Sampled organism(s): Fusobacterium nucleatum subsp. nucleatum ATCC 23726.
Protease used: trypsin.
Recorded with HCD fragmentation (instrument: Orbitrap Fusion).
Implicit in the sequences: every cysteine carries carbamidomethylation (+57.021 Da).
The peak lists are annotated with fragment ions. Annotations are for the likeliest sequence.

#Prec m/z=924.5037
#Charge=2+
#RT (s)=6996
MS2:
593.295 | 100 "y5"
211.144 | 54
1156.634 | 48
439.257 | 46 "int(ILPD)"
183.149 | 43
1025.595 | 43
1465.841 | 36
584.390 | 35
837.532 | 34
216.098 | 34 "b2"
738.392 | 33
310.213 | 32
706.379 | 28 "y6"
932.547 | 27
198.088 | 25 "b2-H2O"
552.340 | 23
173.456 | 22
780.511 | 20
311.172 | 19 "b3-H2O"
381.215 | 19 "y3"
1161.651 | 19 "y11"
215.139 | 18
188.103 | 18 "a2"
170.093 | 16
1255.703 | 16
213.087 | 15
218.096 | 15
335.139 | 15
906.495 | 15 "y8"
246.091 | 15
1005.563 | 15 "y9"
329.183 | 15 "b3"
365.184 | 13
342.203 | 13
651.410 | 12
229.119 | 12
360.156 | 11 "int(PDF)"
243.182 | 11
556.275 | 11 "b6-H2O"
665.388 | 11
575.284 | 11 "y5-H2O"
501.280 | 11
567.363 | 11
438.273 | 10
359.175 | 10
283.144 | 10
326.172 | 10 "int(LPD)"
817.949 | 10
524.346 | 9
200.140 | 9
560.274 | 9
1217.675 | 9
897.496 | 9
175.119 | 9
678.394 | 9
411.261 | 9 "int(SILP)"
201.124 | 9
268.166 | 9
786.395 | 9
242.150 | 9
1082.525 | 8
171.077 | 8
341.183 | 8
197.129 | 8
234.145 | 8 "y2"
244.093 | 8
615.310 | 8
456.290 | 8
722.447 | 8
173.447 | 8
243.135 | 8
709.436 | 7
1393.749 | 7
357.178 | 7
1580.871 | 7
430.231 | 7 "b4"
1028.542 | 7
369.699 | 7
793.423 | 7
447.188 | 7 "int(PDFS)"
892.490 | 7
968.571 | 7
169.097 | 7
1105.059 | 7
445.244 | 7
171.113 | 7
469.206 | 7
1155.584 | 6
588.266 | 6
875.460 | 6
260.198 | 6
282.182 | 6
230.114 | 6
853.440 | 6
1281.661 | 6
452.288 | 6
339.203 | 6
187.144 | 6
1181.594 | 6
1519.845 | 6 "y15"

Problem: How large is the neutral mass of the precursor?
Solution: 1846.993 Da, from (m/z − 1.00728) × 2.

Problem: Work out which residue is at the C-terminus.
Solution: It is lysine (K).

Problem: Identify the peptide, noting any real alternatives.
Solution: NTITGSIGVVSILPDFSK
Confidence in the match: very likely, 90%

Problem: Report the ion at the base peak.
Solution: The ion observed at m/z 593.295 is y5. It represents the last 5 residues (PDFSK), charge 1+.

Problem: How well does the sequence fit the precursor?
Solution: Calculated m/z 924.5093 implies an error of -6.0 ppm.

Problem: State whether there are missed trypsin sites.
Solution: Zero missed sites.